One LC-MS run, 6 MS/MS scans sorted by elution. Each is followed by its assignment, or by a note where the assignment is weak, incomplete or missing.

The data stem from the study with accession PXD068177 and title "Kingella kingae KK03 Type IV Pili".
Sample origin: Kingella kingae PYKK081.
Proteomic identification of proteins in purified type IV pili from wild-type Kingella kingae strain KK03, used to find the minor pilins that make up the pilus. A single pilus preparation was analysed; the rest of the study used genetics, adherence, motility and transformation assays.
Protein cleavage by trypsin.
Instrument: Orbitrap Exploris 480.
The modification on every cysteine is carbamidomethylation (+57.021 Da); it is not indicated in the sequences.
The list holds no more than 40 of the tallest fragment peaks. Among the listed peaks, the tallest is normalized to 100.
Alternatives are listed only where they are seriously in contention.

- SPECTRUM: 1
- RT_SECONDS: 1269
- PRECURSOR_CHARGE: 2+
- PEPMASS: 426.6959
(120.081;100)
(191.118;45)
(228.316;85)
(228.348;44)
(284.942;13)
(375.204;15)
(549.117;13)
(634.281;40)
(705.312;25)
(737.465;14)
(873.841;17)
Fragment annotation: 375.204 y3 +AER; 634.281 y6 +GSD; 705.312 y7 +A; 191.118 a2; 120.081 imm(F)
Assignment: FAGSDAER (confidence 0.85); else something unlisted (confidence 0.15)

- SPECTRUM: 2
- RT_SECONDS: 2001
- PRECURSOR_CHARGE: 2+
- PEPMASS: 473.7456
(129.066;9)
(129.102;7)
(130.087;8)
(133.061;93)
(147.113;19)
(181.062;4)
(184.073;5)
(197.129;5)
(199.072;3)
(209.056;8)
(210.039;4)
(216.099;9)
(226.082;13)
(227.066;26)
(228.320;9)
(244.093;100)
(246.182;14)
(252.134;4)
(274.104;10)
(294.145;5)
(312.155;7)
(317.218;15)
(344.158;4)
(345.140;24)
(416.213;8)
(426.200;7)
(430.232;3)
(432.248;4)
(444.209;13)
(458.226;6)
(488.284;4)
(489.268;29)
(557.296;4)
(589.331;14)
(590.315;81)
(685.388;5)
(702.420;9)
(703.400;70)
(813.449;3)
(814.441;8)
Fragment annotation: none made
Assignment: unidentified
Part of the spectrum fits: DQITGNAVK (2+, m/z 473.25): 147.113 y1; 244.093 b2; 246.182 y2; 317.218 y3; 458.226 b4; 488.284 y5; 589.331 y6; 702.420 y7

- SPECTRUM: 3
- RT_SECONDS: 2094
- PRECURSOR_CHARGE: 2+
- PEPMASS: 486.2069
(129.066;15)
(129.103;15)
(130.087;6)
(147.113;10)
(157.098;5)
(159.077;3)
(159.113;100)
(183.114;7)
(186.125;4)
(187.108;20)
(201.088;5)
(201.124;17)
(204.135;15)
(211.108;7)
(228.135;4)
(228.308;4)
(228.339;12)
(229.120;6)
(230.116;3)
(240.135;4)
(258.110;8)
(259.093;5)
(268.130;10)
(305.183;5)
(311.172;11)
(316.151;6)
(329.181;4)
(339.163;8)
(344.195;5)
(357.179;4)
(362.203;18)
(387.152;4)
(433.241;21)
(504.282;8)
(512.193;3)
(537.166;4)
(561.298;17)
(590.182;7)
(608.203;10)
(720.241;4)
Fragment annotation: none made
Assignment: unassigned

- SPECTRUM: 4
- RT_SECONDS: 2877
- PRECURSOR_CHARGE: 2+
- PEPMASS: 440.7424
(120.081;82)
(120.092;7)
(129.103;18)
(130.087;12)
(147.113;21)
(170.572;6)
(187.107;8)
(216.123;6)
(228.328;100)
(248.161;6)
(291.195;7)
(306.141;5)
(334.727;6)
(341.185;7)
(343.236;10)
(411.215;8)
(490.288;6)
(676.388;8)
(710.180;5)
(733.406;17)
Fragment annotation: 147.113 y1 +K; 248.161 y2 +T; 490.288 y4 +EL; 676.388 y6 +SV; 733.406 y7 +G; 129.103 y1-H2O; 130.087 y1-NH3; 343.236 y3-H2O; 187.107 int(SV); 120.081 imm(F)
Assignment: FGSVELTK (confidence 0.95)

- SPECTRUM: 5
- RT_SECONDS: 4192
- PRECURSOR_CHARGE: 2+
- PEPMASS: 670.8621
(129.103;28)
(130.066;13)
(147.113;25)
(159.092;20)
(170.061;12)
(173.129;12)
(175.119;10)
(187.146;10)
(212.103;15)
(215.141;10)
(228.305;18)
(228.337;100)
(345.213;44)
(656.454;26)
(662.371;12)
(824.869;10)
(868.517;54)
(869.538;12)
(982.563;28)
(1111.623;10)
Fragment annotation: 175.119 y1 +R; 656.454 y6; 868.517 y8 +PD; 982.563 y9 +N; 1111.623 y10 +E; 212.103 b2-H2O
Assignment: QTENPDALLLAR (confidence 0.90)

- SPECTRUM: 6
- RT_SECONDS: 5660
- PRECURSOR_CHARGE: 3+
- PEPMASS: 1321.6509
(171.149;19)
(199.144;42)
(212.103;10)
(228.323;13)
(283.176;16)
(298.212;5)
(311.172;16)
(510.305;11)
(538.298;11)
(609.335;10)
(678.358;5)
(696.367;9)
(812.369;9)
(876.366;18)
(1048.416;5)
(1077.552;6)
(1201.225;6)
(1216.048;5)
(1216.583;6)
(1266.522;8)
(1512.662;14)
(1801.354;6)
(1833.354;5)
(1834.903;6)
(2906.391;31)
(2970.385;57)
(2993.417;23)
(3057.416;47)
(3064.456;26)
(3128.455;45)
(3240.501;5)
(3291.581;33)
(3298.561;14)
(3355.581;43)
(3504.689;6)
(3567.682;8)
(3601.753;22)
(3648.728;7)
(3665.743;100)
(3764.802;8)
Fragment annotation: 876.366 y7; 1048.416 y9 +GD; 1266.522 y11 +FA; 1512.662 y13 +FV; 1216.048 y21 2+; 2970.385 y26; 3057.416 y27 +S; 3128.455 y28 +A; 3298.561 y30 +GL; 3355.581 y31 +G; 3665.743 y35; 3764.802 y36 +V; 199.144 b2 +VV; 298.212 b3 +V; 812.369 y7-CH4SO; 2906.391 y26-CH4SO; 2993.417 y27-CH4SO; 3064.456 y28-CH4SO; 3291.581 y31-CH4SO; 3504.689 y34-CH4SO; 3601.753 y35-CH4SO; 3648.728 y35-NH3; 171.149 a2; 212.103 int(PGG); 311.172 int(VPGG)
Assignment: VVVPGGVGGLASPTLLDVNRDGVYDFVFAGDYGGNM[+15.9949]YR (confidence 0.90)